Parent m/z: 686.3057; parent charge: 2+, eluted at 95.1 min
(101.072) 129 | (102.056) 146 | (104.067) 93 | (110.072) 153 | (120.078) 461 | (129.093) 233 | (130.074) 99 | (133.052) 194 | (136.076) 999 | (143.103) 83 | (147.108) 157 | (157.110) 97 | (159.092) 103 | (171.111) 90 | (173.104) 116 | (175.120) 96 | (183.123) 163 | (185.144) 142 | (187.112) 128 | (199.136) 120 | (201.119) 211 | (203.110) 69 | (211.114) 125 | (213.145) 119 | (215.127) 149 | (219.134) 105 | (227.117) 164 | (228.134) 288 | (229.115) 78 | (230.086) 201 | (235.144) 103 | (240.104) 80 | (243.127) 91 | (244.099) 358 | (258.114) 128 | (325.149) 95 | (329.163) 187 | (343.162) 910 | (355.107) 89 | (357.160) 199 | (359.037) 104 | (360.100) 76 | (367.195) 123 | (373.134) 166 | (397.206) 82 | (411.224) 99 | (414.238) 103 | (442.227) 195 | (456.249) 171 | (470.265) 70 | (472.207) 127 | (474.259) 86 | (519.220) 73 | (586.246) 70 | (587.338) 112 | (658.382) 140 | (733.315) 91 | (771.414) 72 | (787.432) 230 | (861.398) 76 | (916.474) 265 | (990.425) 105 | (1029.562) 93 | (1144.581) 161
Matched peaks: 101.072 [Q immonium], 102.056 [y1-H2O], 120.078 [F immonium], 136.076 [Y immonium], 219.134 [y2], 325.149 [internal EVN-H2O], 343.162 [internal EVN], 373.134 [b3], 472.207 [b4], 519.220 [internal NFQE], 586.246 [b5], 733.315 [b6], 990.425 [b8]
Candidates, best first: {"DQEVNFQEYVT": "85%"}
Mods: none
Formula: C60H86N14O23
Calculated mass: 1370.5990 Da
Precursor error: -1.6 ppm
Matched intensity: 33%
Bonds covered: 6 of 10
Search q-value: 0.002
Source protein: Protein S100-A6 (S100A6, P06703)
Protein's organism: Homo sapiens

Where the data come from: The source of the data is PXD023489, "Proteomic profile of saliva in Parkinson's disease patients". The sample under study is from Homo sapiens. The sample: material: saliva. Digestion: trypsin. Acquisition was done on Q Exactive.